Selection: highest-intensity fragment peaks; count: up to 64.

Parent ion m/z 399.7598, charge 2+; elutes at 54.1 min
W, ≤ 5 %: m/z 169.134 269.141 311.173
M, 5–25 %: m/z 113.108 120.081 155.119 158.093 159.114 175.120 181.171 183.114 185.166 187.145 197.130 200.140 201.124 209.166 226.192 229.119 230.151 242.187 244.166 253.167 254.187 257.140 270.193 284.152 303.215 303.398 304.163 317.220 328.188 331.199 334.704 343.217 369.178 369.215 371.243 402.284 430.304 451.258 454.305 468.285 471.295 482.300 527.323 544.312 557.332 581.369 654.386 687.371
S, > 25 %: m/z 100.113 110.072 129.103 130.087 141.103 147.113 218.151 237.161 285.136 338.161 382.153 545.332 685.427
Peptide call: KLPEIAK
Chance of being right: 0.85
Close rivals: nothing close
Matched intensity: 22%
Observed mass: 797.505 Da
Matched peaks: 129.103 y1-H2O, 130.087 y1-NH3, 147.113 y1, 200.140 y2-H2O, 201.124 y2-NH3, 218.151 y2, 242.187 b2, 451.258 b4-NH3, 468.285 b4, 557.332 y5, 581.369 b5

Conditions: The sample was sourced from Drosophila melanogaster. The proteins had been digested by trypsin. Tandem mass spectra were obtained by HCD.